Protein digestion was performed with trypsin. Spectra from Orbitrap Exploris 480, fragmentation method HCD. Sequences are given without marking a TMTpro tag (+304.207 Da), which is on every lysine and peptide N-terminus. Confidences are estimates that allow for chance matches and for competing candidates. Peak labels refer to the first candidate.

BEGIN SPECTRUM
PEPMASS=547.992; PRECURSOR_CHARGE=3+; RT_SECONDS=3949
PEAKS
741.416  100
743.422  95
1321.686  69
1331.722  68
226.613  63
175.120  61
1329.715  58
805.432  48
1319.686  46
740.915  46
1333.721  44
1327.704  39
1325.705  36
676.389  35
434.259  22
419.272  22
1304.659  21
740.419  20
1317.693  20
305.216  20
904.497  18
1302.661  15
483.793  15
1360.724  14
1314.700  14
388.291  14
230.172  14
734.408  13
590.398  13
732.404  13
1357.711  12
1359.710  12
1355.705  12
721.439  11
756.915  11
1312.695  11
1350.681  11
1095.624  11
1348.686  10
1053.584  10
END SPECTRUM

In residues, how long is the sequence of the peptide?
8 residues.

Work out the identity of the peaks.
y1	175.120
y4²⁺	419.272
y5²⁺	483.793
y6	1095.624
b1	434.259
b3	676.389
b4	805.432
b5	904.497
y2-NH3	590.398
y3-NH3	721.439
cleaved tag	305.216

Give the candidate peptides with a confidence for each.
ELEEVMKR (secure)

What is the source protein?
Splicing regulatory glutamine/lysine-rich protein 1 (Srek1, Q8BZX4), residues 161 to 168.

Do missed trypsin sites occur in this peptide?
Yes: after K7 (1 in all).

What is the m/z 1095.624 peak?
m/z 1095.624, ion y6, the last 6 residues (EEVMKR), charge 1+.